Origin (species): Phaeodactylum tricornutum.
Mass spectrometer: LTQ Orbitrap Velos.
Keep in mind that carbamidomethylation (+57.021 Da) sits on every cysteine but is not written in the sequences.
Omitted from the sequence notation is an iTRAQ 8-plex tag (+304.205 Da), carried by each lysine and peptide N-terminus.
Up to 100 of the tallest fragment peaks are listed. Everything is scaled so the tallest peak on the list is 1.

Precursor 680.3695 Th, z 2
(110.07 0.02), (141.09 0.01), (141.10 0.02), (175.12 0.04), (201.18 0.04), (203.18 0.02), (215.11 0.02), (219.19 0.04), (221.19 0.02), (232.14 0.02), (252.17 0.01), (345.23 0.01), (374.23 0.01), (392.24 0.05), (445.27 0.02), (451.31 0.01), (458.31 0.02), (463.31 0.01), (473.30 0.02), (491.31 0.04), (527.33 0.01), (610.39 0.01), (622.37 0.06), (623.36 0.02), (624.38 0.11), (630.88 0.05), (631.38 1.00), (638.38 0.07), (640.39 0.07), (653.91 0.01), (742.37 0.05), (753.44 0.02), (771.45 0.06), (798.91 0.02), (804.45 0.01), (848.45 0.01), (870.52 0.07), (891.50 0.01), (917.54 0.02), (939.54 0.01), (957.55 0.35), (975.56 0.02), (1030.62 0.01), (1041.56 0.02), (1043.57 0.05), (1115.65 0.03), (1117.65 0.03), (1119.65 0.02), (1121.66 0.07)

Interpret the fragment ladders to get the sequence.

In neutral form, the 2+ precursor at m/z 680.3695 has a mass of 1358.724 Da.

The y ions, taken from the C-terminus, build up from water plus a proton (19.018):
y1 175.12: +156.10 = R
y2 232.14: +57.02 = G
y3 345.23: +113.09 = L/I
y4 458.31: +113.08 = L/I
MH+ minus the last y ion: 901.42 = unidentified residues

b ladder (N-terminus first), start = proton (1.007):
b1 392.24: +391.23 = S with the terminal +304.21
b2 491.31: +99.07 = V
b3 638.38: +147.07 = F

From b 638.38, y 458.31 and the neutral mass: 264.05 = unidentified residues

What the steps support is SVF[gap 264.05]LLGR; they leave the rest open. Read L as L or I.

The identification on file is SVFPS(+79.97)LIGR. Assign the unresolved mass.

PS(+79.97) weighs 264.051, for the gap of 264.05.
The whole peptide comes to 1358.727 Da, against 1358.724 measured.

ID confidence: 99%
Peak annotations: 175.12 -> y(1), 232.14 -> y(2), 345.23 -> y(3), 458.31 -> y(4), 392.24 -> b(1), 491.31 -> b(2), 638.38 -> b(3), 215.11 -> y(2)-NH3, 527.33 -> y(5)-H3PO4, 624.38 -> y(6)-H3PO4, 771.45 -> y(7)-H3PO4, 870.52 -> y(8)-H3PO4, 473.30 -> b(2)-H2O, 804.45 -> b(5)-H3PO4, 917.54 -> b(6)-H3PO4, 1030.62 -> b(7)-H3PO4, 463.31 -> a(2), 610.39 -> a(3), 631.38 -> precursor-H3PO4++